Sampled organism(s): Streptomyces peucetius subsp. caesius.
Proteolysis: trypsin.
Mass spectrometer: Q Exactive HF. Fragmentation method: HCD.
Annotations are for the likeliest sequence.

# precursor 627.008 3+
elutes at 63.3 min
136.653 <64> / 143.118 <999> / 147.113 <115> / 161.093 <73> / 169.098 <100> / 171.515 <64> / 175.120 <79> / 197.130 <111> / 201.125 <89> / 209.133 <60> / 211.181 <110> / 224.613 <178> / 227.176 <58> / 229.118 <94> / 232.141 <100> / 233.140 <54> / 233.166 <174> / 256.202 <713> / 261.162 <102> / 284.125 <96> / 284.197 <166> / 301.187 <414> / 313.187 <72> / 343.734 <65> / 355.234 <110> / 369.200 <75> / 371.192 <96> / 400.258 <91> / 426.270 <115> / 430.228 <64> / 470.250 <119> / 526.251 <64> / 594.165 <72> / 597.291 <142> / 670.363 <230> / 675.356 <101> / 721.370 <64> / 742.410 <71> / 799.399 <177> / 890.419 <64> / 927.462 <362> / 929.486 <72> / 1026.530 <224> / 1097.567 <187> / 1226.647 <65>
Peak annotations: 143.118 [a1+], 175.120 [y1+], 201.125 [int(TV)], 229.118 [int(VE)], 232.141 [y2+], 256.202 [a2+], 284.197 [b2+], 355.234 [b3+], 369.200 [y3+], 371.192 [int(AAVE)], 426.270 [b4+], 470.250 [y4+], 670.363 [y6+], 799.399 [y7+], 927.462 [y8+], 1026.530 [y9+], 1097.567 [y10+]
Sequences that fit:
1) [+57.0215]-LLAAVEQAVQETVTHGR (leaning, 70%)
2) something unlisted (doubtful, 30%)
Measured neutral mass: 1878.002 Da